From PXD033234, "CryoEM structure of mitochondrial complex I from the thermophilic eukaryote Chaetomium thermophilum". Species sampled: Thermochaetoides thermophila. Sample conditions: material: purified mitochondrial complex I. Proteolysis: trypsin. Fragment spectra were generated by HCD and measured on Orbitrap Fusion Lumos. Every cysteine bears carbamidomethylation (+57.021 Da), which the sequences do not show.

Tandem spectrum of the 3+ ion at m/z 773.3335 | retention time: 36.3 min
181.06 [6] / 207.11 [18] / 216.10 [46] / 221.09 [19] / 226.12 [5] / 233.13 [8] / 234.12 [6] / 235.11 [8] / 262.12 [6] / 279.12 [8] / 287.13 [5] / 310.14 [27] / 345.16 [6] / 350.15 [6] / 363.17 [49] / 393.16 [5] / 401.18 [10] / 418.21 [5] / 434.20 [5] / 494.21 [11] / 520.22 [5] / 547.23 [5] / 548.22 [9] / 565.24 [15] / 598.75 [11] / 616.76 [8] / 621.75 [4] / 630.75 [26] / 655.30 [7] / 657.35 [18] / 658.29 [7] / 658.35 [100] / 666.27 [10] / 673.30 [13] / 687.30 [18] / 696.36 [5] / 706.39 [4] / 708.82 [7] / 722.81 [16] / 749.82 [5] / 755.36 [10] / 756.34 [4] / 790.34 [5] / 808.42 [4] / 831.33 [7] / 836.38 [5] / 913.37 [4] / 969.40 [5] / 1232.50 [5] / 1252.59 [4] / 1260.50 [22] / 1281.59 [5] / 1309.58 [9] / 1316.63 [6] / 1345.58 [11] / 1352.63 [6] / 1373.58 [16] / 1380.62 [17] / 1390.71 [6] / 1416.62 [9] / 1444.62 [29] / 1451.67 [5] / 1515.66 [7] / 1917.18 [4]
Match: TNFMAPGM[+15.9949]EEDRPM[+15.9949]GQIAYGA
Est. probability: 85%
Runners-up: none found
PTMs: oxidation on M8 and oxidation on M14 | Mass error: -1.2 ppm | Matched intensity: 25% | Bond coverage: 6 of 20 | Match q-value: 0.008
Marked peaks:
216.10 → b(2)
226.12 → internal-APG
310.14 → y(3)
345.16 → b(3)-H2O
350.15 → internal-FMA
363.17 → b(3)
393.16 → internal-NFM
494.21 → b(4)
547.23 → b(5)-H2O
548.22 → b(5)-NH3
565.24 → b(5)
969.40 → b(17)^2